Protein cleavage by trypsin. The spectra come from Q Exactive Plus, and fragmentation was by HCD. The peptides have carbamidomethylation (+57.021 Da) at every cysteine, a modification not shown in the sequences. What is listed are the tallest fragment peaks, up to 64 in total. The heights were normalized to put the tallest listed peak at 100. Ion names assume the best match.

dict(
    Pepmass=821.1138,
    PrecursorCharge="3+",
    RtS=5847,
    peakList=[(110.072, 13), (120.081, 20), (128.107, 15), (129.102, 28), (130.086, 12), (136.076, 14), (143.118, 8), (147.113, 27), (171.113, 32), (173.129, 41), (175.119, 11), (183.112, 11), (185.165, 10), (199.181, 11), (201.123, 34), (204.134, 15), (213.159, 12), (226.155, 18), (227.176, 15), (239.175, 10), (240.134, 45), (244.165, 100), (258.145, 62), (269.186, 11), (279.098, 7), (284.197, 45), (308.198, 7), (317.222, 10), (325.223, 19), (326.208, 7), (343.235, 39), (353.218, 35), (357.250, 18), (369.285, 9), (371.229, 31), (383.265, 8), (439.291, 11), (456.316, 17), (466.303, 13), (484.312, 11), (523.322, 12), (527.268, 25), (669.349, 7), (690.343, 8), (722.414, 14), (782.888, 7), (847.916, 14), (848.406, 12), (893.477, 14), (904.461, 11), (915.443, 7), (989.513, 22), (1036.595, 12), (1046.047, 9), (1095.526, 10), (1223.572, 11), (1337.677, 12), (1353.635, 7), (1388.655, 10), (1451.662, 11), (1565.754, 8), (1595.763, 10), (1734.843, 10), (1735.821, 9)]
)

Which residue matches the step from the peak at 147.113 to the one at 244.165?
gap=97.052; residue=proline (P); residue mass=97.053

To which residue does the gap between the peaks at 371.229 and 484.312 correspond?
The gap equals 113.083 and corresponds to leucine or isoleucine (L/I), which has a residue mass of 113.084.

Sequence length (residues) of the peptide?
The peptide has 22 residues.

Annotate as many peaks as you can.
147.113: y1 +K, 244.165: y2 +P, 357.250: y3 +I, 722.414: y6 +HVE, 1036.595: y8 +WK, 1337.677: y11 +GED, 669.349: y11++, 1595.763: y13 +EE, 847.916: y14++ +V, 904.461: y15++ +I, 989.513: y17++ +GL, 1046.047: y18++ +I, 171.113: b2 +LG, 258.145: b3 +S, 371.229: b4 +L, 484.312: b5 +I, 129.102: y1-H2O, 130.086: y1-NH3, 226.155: y2-H2O, 240.134: b3-H2O, 353.218: b4-H2O, 466.303: b5-H2O, 523.322: b6-H2O, 143.118: a2, 343.235: a4, 456.316: a5, 173.129: internal SL-CO, 183.112: internal SL-H2O, 185.165: internal IV-CO, 199.181: internal LI-CO, 201.123: internal SL, 213.159: internal IV, 227.176: internal LI, 284.197: internal LIG, 383.265: internal GLIV, 110.072: H immonium

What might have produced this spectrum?
LGSLIGLIVEEGEDWKHVEIPK, 98%

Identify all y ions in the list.
y1, y2, y3, y6, y8, y11, y13, y14, y15, y17 and y18.

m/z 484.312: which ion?
Identity of m/z 484.312: b5 - the first 5 residues (LGSLI), charge 1+.